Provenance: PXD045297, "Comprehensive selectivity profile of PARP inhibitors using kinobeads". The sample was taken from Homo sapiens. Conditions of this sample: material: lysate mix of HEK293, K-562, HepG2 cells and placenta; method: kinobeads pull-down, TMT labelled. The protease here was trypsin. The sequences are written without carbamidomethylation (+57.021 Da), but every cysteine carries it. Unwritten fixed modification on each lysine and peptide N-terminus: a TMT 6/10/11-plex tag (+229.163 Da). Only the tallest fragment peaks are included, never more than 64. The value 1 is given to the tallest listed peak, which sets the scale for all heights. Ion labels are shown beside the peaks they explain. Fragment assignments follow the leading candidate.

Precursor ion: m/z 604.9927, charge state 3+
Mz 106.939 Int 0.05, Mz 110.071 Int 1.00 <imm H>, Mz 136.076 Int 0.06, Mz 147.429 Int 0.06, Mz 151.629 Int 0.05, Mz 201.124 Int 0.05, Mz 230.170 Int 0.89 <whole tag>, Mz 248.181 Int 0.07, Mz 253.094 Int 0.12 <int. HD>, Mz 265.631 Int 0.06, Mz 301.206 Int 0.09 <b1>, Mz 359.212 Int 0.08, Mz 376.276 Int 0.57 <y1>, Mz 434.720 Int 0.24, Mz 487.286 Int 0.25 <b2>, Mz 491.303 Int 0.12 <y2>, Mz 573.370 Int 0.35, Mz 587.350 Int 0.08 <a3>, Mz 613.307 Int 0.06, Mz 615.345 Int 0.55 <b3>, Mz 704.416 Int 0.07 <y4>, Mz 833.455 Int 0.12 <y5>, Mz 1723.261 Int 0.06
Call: AWQHDLEVNDK
Match confidence: confident, 99%
PTMs: only the fixed ones
Theoretical neutral mass: 1811.9572 Da
Taxon: Homo sapiens
Observed mass: 1811.956 Da
Termini: one end was not made by the enzyme
Residues the ladder does not order: H4-L6, V8-N9